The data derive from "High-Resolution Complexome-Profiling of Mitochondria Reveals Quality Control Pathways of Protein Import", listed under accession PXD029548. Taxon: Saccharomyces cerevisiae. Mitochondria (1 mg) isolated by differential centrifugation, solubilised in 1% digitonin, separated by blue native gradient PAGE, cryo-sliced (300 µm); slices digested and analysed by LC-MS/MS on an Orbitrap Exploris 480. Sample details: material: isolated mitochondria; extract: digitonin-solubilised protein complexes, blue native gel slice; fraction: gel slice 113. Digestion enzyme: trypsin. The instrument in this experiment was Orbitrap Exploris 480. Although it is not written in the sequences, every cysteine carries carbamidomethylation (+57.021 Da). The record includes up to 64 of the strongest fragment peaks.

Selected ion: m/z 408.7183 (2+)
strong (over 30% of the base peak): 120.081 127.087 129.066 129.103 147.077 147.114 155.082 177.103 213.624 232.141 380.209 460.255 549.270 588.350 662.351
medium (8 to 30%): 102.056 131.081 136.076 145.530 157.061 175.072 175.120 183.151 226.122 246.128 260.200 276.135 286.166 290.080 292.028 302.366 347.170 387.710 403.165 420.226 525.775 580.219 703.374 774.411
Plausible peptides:
* GPLECIK [99%]
Elemental formula: C35H61N9O11S | Theoretical neutral mass: 815.4211 Da | Mass error: +1.1 ppm | Share of listed intensity explained: 39% | Cleavages seen: 6 of 6 | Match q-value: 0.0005 | Protein match: Mitochondrial glycine transporter YMC1 (YMC1, P32331) | Location: 162-168 | Organism: Saccharomyces cerevisiae | Observed mass: 815.422 Da
Peaks accounted for:
102.056 → imm. E
127.087 → a(2)
129.103 → y(1)-H2O
147.114 → y(1)
155.082 → b(2)
260.200 → y(2)
380.209 → y(6)^2+
403.165 → int. LEC
420.226 → y(3)
549.270 → y(4)
662.351 → y(5)